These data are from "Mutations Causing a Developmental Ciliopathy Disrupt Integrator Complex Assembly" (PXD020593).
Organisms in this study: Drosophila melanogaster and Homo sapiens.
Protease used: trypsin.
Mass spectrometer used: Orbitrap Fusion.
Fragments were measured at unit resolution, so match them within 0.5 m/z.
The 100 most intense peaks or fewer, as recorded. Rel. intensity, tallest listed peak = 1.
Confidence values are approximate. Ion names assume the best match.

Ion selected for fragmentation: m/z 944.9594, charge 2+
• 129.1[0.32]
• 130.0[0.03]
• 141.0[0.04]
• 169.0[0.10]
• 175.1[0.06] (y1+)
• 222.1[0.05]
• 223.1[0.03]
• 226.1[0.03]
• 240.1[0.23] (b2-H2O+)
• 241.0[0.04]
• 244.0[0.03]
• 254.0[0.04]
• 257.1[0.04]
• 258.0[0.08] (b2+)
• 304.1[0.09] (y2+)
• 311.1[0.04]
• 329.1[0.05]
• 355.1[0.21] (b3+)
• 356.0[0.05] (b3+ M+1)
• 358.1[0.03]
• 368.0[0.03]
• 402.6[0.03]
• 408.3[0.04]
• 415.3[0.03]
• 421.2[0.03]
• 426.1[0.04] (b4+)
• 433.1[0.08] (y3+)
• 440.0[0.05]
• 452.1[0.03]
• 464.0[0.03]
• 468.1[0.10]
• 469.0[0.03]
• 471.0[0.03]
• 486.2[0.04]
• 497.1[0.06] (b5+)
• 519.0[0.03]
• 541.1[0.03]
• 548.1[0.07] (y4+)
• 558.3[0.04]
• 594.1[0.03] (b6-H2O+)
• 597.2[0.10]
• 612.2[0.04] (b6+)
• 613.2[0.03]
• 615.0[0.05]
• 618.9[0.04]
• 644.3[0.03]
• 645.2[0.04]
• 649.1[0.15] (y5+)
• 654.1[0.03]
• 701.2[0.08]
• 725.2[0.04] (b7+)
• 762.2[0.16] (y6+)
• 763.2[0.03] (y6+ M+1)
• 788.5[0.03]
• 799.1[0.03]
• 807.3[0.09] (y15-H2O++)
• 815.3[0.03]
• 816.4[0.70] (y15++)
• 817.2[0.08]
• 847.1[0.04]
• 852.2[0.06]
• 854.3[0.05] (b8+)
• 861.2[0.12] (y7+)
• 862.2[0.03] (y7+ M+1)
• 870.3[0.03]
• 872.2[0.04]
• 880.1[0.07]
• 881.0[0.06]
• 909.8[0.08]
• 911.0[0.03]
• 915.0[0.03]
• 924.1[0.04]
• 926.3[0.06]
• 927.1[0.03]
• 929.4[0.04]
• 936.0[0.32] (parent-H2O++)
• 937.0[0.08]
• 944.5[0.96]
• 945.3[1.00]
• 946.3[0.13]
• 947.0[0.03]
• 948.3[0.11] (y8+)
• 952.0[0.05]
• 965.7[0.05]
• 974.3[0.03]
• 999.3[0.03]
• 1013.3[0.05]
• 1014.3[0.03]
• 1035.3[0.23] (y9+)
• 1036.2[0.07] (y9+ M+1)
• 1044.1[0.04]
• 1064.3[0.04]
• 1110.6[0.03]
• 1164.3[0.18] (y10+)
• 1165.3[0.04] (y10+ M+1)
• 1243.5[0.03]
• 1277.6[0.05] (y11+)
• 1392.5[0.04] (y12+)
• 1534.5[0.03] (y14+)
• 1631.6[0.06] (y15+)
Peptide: EKPAADLESSVLTDEER
Confidence: 99%
Chemical formula: C78H129N21O33
Theoretical neutral mass: 1887.9062 Da
Explained intensity: 41%
Bond coverage: 15 of 16
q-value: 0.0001
Protein: Replication factor C subunit 1 (Gnf1, P35600)
Protein positions: 185-201
Precursor neutral mass: 1887.904 Da
Stretches of unproven order: E1-K2